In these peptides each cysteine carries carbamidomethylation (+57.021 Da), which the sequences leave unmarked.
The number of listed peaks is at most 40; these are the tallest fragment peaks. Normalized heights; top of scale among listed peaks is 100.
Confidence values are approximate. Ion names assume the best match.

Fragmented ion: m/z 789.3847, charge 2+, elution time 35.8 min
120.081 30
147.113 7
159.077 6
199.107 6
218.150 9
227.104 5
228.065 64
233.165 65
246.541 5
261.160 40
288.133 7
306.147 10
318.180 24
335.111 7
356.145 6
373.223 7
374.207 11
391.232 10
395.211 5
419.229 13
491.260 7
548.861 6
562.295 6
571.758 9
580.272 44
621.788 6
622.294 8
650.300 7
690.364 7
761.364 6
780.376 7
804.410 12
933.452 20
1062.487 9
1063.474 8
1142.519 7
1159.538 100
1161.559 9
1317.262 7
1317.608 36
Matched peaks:
y1: 147.113
y2: 218.150
y4: 491.260
y5: 562.295
y6: 690.364
y8: 933.452
y9: 1062.487
y10: 1159.538
y10++: 580.272
y12: 1317.608
b2: 261.160
b3: 318.180
b4: 419.229
y10-NH3: 1142.519
y10-NH3++: 571.758
y11-H2O++: 621.788
y12-H2O++: 650.300
a2: 233.165
a4: 391.232
p-H2O++: 780.376
int(GT): 159.077
int(TP): 199.107
int(PE): 227.104
int(FGT-H2O): 288.133
int(FGT): 306.147
int(PEE): 356.145
imm F: 120.081
y11-H2O++ 13C: 622.294
Match: IFGTPEENQASWAK, 0.99
Modifications: none | Elemental formula: C71H104N18O23 | Calculated monoisotopic mass: 1576.7522 Da | Share of listed intensity explained: 78% | Taxon: Homo sapiens | Order taken from the database: I1-F2, E7-N8, S11-W12

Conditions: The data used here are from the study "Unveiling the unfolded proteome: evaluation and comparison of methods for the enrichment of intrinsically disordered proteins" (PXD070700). Sample from Homo sapiens. The sample: strain: MDA-MB-231; material: cells; health: breast adenocarcinoma; medium: DMEM with 10% fetal bovine serum; extract: perchloric acid extraction (5%). Digestion was done with trypsin. Fragmentation by HCD; spectra measured on Orbitrap Exploris 240.